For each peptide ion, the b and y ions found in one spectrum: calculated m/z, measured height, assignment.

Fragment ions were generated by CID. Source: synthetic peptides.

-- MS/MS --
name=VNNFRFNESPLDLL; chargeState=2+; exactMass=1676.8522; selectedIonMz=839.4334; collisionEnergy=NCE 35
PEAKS
360.2129 1 [y3]
570.3497 28 [y5]
603.2885 3 [b10^2+]
631.3311 6 [b5]
657.3818 18 [y6]
659.8306 6 [b11^2+]
675.8563 1 [y11^2+]
717.3441 70 [b12^2+]
732.8777 2 [y12^2+]
773.8860 100 [b13^2+]
778.3995 6 [b6]
786.4244 4 [y7]
789.8992 2 [y13^2+]
892.4424 5 [b7]
900.4673 3 [y8]
1021.4850 24 [b8]
1047.5356 3 [y9]
1108.5171 41 [b9]
1203.6368 3 [y10]
1205.5698 1 [b10]
1318.6538 7 [b11]
1350.7052 1 [y11]
1433.6808 3 [b12]

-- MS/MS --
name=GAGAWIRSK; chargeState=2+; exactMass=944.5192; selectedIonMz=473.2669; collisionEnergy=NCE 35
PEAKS
186.0873 11 [b3]
234.1448 5 [y2]
257.1244 14 [b4]
345.2083 14 [y5^2+]
380.7269 18 [y6^2+]
390.2459 26 [y3]
400.2141 4 [b8^2+]
409.2376 100 [y7^2+]
443.2037 18 [b5]
444.7561 15 [y8^2+]
503.3300 57 [y4]
556.2878 6 [b6]
689.4093 85 [y5]
712.3889 11 [b7]
760.4464 6 [y6]
799.4210 9 [b8]
817.4679 25 [y7]

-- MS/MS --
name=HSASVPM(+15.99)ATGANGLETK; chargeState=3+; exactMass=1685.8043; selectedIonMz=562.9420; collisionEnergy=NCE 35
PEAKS
245.6472 2 [y4^2+]
248.1605 11 [y2]
290.1479 11 [b6^2+]
331.1794 6 [y6^2+]
363.6656 30 [b7^2+]
377.2031 15 [y3]
395.2087 4 [y8^2+]
399.1842 36 [b8^2+]
445.7325 13 [y9^2+]
449.7080 100 [b9^2+]
478.2187 15 [b10^2+]
481.2511 13 [y10^2+]
482.2358 72 [b5]
490.2871 11 [y4]
513.7373 30 [b11^2+]
547.3086 17 [y5]
554.7688 6 [y11^2+]
599.2695 15 [b13^2+]
603.2952 96 [y12^2+]
652.8294 2 [y13^2+]
655.8115 19 [b14^2+]
661.3515 15 [y6]
696.3454 2 [y14^2+]
720.3328 21 [b15^2+]
726.3239 17 [b7]
731.8640 6 [y15^2+]
732.3887 15 [y7]
770.8566 32 [b16^2+]
789.4101 55 [y8]
797.3610 15 [b8]
890.4578 15 [y9]
898.4088 4 [b9]
961.4949 13 [y10]

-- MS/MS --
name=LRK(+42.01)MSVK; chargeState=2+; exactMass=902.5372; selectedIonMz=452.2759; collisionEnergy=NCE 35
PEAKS
147.1128 19 [y1]
246.1812 6 [y2]
270.1924 4 [b2]
286.1729 1 [b4^2+]
329.6889 5 [b5^2+]
333.2133 7 [y3]
379.2231 4 [b6^2+]
395.7338 4 [y6^2+]
440.2980 8 [b3]
464.2537 2 [y4]
571.3384 15 [b4]
634.3593 12 [y5]
658.3705 31 [b5]
757.4389 100 [b6]

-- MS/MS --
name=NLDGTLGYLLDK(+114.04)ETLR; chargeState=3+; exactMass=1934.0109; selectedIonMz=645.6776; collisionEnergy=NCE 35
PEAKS
228.1343 8 [b2]
288.2030 1 [y2]
343.1612 2 [b3]
380.7192 2 [y5^2+]
389.2507 2 [y3]
400.1827 1 [b4]
438.2327 2 [y6^2+]
494.7747 4 [y7^2+]
501.2303 2 [b5]
518.2933 3 [y4]
551.3168 2 [y8^2+]
614.3144 4 [b6]
632.8484 4 [y9^2+]
661.3591 10 [y10^2+]
717.9012 8 [y11^2+]
760.4312 2 [y5]
768.4250 4 [y12^2+]
773.8910 1 [b13^2+]
796.9358 17 [y13^2+]
834.3992 1 [b8]
854.4492 100 [y14^2+]
875.4581 3 [y6]
880.9569 1 [b15^2+]
910.9913 3 [y15^2+]
988.5422 2 [y7]
1101.6262 1 [y8]

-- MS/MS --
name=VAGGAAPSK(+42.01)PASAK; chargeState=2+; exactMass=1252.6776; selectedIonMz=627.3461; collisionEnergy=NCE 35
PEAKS
285.1557 1 [b4]
305.1819 1 [y3]
356.1928 9 [b5]
414.2347 6 [y8^2+]
427.2299 34 [b6]
449.7533 3 [y9^2+]
473.2718 15 [y5]
475.2587 2 [b11^2+]
485.2718 1 [y10^2+]
513.7825 3 [y11^2+]
518.7747 1 [b12^2+]
524.2827 1 [b7]
542.2933 12 [y12^2+]
577.8118 3 [y13^2+]
611.3148 2 [b8]
643.3774 2 [y6]
730.4094 2 [y7]
781.4203 11 [b9]
827.4622 100 [y8]
898.4993 24 [y9]
949.5101 1 [b11]
969.5364 2 [y10]
1036.5422 2 [b12]
1083.5793 2 [y12]
1107.5793 2 [b13]

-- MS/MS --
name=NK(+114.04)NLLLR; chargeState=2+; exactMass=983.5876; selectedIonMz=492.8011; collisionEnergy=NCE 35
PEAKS
175.1190 18 [y1]
288.2030 30 [y2]
314.7107 7 [y5^2+]
357.1881 22 [b2]
401.2871 29 [y3]
405.7452 3 [b6^2+]
435.7796 100 [y6^2+]
471.2310 16 [b3]
514.3712 19 [y4]
584.3151 10 [b4]
628.4141 58 [y5]
697.3992 12 [b5]
810.4832 17 [b6]
870.5519 3 [y6]

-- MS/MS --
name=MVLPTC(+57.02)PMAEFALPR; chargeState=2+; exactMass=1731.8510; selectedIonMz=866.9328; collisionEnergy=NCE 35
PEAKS
272.1717 2 [y2]
344.2002 2 [b3]
385.2558 2 [y3]
456.2929 1 [y4]
596.2861 3 [y10^2+]
603.3613 3 [y5]
695.3363 100 [y12^2+]
702.3314 4 [b6]
732.4039 2 [y6]
751.8784 39 [y13^2+]
803.4410 1 [y7]
1031.5343 19 [y9]
1130.5043 1 [b10]
1191.5649 4 [y10]
1292.6125 2 [y11]
1348.6099 2 [b12]
1389.6654 22 [y12]
1461.6938 6 [b13]
1502.7494 1 [y13]

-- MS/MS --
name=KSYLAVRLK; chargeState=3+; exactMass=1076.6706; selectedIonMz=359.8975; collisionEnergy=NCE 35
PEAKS
409.7478 100 [b7^2+]
466.2898 19 [b8^2+]
475.2951 8 [y8^2+]

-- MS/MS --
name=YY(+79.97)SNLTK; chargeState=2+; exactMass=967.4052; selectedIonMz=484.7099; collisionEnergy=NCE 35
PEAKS
147.1128 6 [y1]
248.1605 15 [y2]
361.2445 5 [y3]
403.1782 1 [y6^2+]
407.1003 56 [b2]
475.2875 44 [y4]
494.1323 3 [b3]
562.3195 100 [y5]
608.1752 5 [b4]
721.2593 14 [b5]
805.3492 44 [y6]
822.3069 6 [b6]

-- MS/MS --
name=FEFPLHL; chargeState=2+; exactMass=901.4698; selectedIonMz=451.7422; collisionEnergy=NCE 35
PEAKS
269.1608 1 [y2]
277.1183 62 [b2]
313.6867 2 [y5^2+]
386.1949 7 [b6^2+]
424.1867 13 [b3]
479.2976 24 [y4]
626.3661 100 [y5]
755.4086 3 [y6]